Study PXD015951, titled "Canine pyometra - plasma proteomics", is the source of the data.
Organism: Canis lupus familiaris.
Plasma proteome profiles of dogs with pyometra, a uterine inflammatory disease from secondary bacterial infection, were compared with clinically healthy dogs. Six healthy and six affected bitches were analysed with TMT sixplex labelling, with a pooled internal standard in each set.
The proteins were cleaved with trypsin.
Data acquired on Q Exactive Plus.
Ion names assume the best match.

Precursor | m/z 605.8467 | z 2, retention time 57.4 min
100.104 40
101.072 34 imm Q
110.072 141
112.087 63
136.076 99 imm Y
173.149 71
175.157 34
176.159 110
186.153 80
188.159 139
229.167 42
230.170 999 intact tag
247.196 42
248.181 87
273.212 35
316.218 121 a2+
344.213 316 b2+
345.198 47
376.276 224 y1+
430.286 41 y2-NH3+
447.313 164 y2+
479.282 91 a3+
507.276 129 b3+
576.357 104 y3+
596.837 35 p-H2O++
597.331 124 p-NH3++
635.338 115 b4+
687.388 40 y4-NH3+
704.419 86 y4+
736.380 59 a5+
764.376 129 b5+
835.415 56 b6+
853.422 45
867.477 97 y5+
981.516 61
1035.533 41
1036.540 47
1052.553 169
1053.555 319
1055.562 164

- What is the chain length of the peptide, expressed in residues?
  7 residues in total.

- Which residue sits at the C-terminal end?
  It is lysine (K).

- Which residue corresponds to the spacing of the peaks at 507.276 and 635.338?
  The gap comes to 128.062. The residue that fits is glutamine (Q), residue mass 128.059.

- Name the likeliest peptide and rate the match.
  [TMT6plex]-GGYQEAK[TMT6plex] (prob. 0.98)

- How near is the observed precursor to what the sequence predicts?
  The m/z calculates to 605.8452, so the error is +2.4 ppm.

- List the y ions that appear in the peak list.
  y1, y2, y3, y4 and y5.

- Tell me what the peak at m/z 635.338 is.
  That's b4+ at m/z 635.338, in other words the first 4 residues (GGYQ), charge 1+.

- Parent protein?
  Riboflavin kinase (A0A8C0Q1P7), residues 117 to 123 (shared; other genes: 1).